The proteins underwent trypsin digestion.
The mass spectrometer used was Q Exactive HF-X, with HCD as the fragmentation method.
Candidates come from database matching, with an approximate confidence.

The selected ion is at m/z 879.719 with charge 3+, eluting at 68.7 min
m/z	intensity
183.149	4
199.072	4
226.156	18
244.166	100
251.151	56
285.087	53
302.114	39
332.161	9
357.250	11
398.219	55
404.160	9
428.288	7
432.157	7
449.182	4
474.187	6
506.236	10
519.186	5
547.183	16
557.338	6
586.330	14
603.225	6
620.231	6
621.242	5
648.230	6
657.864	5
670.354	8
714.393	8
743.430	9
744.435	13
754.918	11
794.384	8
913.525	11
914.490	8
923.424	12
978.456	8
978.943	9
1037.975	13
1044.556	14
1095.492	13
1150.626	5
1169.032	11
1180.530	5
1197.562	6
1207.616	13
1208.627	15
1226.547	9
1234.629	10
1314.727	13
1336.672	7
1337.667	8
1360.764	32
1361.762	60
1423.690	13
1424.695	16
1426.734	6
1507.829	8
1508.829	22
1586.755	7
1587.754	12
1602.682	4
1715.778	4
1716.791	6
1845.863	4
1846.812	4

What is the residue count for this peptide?
The peptide has 21 residues.

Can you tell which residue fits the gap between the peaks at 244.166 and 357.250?
Subtraction gives 113.084, which matches the residue mass of leucine or isoleucine (L/I) (113.084).

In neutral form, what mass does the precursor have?
2636.135 Da. Working: subtract the proton mass 1.00728 from the m/z, then multiply by 3.

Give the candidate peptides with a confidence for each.
WDFDTQEEYSEYMNNKEALPK, probability 99%

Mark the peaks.
- y2-H2O, 226.156
- y2, 244.166
- b2, 302.114
- y3, 357.250
- y4, 428.288
- b3, 449.182
- int(DTQE), 474.187
- y9, 1044.556
- y10, 1207.616
- y10 isotope, 1208.627
- y12, 1423.690
- y12 isotope, 1424.695
- y13, 1586.755
- y13 isotope, 1587.754

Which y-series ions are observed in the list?
y2, y3, y4, y9, y10, y12 and y13.

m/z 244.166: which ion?
Peak at m/z 244.166, assigned y2: the last 2 residues (PK), charge 1+.

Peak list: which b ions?
b2 and b3.